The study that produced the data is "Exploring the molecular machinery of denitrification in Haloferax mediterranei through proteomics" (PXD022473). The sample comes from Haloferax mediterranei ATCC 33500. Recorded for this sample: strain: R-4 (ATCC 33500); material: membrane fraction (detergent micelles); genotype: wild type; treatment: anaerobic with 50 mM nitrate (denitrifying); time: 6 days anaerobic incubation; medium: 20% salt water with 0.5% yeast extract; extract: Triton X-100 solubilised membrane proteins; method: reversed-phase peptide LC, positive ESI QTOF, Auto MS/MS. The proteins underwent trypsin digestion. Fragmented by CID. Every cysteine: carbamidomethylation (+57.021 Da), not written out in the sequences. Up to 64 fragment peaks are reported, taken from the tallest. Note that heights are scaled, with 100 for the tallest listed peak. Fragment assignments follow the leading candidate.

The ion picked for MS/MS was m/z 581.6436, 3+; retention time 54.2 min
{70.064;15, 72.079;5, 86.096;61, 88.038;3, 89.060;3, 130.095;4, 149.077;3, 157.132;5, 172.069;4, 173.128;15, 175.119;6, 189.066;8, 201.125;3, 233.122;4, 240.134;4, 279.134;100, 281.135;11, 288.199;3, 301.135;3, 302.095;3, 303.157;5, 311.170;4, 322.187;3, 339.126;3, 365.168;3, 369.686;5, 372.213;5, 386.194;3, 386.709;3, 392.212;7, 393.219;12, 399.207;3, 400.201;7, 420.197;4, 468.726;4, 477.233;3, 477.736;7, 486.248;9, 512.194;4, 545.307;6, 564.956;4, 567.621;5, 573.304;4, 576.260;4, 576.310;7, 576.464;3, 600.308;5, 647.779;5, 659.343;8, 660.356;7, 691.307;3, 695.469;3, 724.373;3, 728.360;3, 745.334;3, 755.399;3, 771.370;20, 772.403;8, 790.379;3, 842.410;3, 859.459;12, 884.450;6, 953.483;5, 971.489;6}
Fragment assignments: 175.119 -> y1 | 288.199 -> y2 | 545.307 -> y4 | 659.343 -> y5 | 859.459 -> y7 | 400.201 -> b3 | 600.308 -> b5 | 771.370 -> b7 | 386.194 -> b7^2 | 884.450 -> b8 | 971.489 -> b9 | 486.248 -> b9^2 | 728.360 -> b13^2 | 755.399 -> y6-17 | 953.483 -> b9-18 | 477.736 -> b9-17^2 | 86.096 -> immonium L/I
Ranking: {"RNELSGNISLNQELR": "99%"}
Molecular formula: C71H123N25O26
Cleavages seen: 9 of 14
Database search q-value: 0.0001
Measured neutral mass: 1741.909 Da